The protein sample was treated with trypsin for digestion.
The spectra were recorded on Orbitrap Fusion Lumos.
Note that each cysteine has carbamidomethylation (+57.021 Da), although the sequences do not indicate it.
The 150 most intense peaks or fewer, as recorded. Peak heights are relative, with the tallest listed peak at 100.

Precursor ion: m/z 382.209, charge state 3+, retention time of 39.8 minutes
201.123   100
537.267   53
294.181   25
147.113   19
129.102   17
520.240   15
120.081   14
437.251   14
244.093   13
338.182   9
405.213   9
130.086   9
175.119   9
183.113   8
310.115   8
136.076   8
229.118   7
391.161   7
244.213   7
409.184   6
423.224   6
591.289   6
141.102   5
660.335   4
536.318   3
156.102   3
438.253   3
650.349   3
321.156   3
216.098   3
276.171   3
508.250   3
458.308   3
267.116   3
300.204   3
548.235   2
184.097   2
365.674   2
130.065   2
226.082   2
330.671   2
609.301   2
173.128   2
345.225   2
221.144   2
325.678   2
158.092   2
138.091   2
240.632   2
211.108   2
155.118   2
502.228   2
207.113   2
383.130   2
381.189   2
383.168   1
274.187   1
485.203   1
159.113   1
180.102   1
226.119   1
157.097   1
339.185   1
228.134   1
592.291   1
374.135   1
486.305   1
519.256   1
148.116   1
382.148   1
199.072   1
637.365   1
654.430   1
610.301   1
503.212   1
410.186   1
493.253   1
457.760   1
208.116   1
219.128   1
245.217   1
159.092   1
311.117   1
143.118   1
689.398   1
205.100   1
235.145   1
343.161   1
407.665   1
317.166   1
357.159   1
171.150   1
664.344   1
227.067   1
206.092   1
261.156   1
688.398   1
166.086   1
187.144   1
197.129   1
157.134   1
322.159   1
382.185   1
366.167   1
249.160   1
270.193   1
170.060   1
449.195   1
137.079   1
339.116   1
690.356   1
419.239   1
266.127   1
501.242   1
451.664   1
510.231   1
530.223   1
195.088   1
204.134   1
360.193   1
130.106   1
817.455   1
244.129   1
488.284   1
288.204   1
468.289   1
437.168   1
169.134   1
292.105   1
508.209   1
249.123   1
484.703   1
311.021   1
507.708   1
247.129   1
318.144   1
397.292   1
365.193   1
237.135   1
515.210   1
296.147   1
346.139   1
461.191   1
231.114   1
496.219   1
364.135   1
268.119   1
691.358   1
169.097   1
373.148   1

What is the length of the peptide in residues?
Peptide length = 10 residues.

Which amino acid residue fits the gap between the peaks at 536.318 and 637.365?
Gap of 101.047 observed, consistent with residue mass 101.048 for threonine (T).

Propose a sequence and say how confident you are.
DGHVVTVVYR, probability 0.99

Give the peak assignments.
136.076 (imm(Y)); 137.079 (imm(Y) iso1); 158.092 (y1-NH3); 175.119 (y1); 219.128 (y3^2); 292.105 (b3-H2O); 296.147 (b6-H2O^2); 310.115 (b3); 311.117 (b3 iso1); 321.156 (y2-NH3); 322.159 (y2-NH3 iso1); 338.182 (y2); 339.185 (y2 iso1); 381.189 (a4); 409.184 (b4); 410.186 (b4 iso1); 419.239 (y3-H2O); 437.251 (y3); 438.253 (y3 iso1); 508.250 (b5); 536.318 (y4); 591.289 (b6-H2O); 592.291 (b6-H2O iso1); 609.301 (b6); 610.301 (b6 iso1); 637.365 (y5); 690.356 (b7-H2O); 691.358 (b7-H2O iso1)
Probably co-isolated: VQHQPVLGLR, 3+, precursor 382.90. Ions: 228.134 (b2); 288.204 (y2); 345.225 (y3); 365.193 (b3); 458.308 (y4); 493.253 (b4); 654.430 (y6)